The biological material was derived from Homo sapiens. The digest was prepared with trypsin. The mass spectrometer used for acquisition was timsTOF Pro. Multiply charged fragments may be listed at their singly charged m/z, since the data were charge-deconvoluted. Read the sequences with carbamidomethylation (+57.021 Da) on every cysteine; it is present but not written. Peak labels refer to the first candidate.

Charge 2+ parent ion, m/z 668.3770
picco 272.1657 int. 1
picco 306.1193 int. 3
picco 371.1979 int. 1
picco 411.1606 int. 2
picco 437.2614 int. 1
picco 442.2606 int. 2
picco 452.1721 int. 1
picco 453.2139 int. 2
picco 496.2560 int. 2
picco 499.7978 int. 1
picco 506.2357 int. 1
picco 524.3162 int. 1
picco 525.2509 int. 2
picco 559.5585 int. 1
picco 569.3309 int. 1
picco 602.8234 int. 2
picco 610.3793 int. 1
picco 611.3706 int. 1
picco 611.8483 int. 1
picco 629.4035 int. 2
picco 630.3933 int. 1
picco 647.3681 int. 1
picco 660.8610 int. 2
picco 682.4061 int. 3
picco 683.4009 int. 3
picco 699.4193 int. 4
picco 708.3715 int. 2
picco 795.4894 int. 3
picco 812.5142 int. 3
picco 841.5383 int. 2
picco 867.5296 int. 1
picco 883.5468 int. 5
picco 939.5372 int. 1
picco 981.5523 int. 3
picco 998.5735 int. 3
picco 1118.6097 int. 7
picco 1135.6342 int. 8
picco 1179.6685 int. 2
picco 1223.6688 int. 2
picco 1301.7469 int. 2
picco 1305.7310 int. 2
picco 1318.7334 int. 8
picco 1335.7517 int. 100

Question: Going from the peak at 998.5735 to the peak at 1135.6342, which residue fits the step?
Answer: The gap equals 137.0607 and corresponds to histidine (H), which has a residue mass of 137.0589.

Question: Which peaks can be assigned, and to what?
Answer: 453.2139 is b4, 499.7978 is y9++, 506.2357 is b5-H2O, 602.8234 is y11-H2O++, 610.3793 is y5-H2O, 611.3706 is y5-NH3, 611.8483 is y11++, 682.4061 is y6-NH3, 699.4193 is y6, 708.3715 is b7, 795.4894 is y7-NH3, 812.5142 is y7, 883.5468 is y8, 981.5523 is y9-NH3, 998.5735 is y9, 1118.6097 is y10-NH3, 1135.6342 is y10, 1335.7517 is precursor

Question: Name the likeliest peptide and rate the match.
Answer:
* LSHN(deam)AIASLRPR - 0.99